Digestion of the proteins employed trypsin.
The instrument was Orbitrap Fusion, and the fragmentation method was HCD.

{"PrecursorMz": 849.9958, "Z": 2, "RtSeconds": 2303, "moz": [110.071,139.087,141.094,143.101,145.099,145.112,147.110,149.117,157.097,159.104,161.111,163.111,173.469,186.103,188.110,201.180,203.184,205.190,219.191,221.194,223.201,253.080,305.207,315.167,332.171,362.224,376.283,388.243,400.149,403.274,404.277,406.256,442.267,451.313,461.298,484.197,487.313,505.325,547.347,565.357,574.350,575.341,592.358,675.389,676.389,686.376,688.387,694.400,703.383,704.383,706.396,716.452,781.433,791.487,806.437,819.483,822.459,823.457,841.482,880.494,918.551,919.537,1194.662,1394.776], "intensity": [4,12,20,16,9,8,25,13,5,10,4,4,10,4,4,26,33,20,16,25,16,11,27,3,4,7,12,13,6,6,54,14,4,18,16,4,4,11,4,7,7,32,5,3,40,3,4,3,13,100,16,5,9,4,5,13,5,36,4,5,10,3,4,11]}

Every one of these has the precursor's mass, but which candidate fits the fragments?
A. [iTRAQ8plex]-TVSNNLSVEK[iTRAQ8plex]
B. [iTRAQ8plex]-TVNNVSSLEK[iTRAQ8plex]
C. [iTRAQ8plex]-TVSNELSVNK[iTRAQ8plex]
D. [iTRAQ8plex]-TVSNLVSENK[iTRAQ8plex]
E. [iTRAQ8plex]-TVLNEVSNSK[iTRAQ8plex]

Choice D, [iTRAQ8plex]-TVSNLVSENK[iTRAQ8plex]. Matches (b and y ions) = 6 for A, 4 for B, 7 for C, 12 for D and 4 for E.

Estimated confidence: 99%
Peak labels: {"int. SNL": 315.17, "b1": 406.26, "y1": 451.31, "b2-H2O": 487.31, "b2": 505.33, "y2-H2O": 547.35, "y2": 565.36, "b3-H2O": 574.35, "b3": 592.36, "y3-H2O": 676.39, "b4-H2O": 688.39, "y3": 694.40, "b4": 706.40, "y4": 781.43, "a5": 791.49, "b5": 819.48, "parent-NH3++": 841.48, "y5": 880.49, "b6": 918.55, "y8": 1194.66}